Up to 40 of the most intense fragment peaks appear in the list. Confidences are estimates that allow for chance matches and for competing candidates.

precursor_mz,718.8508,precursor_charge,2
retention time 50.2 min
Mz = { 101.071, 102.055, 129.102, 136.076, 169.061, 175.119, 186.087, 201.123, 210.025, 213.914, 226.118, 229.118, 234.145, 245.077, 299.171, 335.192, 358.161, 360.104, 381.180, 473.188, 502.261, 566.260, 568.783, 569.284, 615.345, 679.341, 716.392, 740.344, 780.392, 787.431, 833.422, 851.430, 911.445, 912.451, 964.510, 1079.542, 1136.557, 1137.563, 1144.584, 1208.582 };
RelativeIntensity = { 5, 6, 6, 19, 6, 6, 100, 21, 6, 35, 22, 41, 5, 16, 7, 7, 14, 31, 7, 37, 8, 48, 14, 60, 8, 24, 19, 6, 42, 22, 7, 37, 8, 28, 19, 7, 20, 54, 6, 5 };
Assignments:
* 234.145 = y2+ +SK
* 381.180 = y3+ +M[Oxidation]
* 566.260 = y5+ +GQ
* 679.341 = y6+ +L
* 780.392 = y7+ +T
* 851.430 = y8+ +A
* 964.510 = y9+ +L
* 1079.542 = y10+ +D
* 1208.582 = y11+ +E
* 229.118 = b2+ +LD
* 358.161 = b3+ +E
* 473.188 = b4+ +D
* 129.102 = y1-H2O+
* 502.261 = y5-CH4SO+
* 615.345 = y6-CH4SO+
* 716.392 = y7-CH4SO+
* 787.431 = y8-CH4SO+
* 833.422 = y8-H2O+
* 1144.584 = y11-CH4SO+
* 740.344 = b7-H2O+
* 201.123 = a2+
* 299.171 = int(LGQ)
* 360.104 = int(DED)
* 101.071 = imm(Q)
* 102.055 = imm(E)
Hits:
1. LDEDLATLGQM[Oxidation]SK: high
PTMs: oxidation on M11; Formula: C59H101N15O24S; Theoretical neutral mass: 1435.6865 Da; Error: +0.4 ppm; Share of listed intensity explained: 52%; Bond coverage: 9 of 12; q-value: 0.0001; Protein: Rho guanine nucleotide exchange factor 17 (Arhgef17, Q80U35); Position in protein: 1373-1385; Precursor neutral mass: 1435.687 Da; Residues whose order the peaks leave open: L1-D2, G9-Q10, S12-K13

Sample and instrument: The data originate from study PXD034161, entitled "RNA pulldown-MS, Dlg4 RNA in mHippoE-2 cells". Taxon: Mus musculus. Conditions of this sample: strain: mHippoE-2; material: hippocampal cell line lysate; extract: RNA pulldown, streptavidin-agarose, biotin elution. Enzyme: trypsin. The mass spectrometer used for acquisition was Q Exactive HF.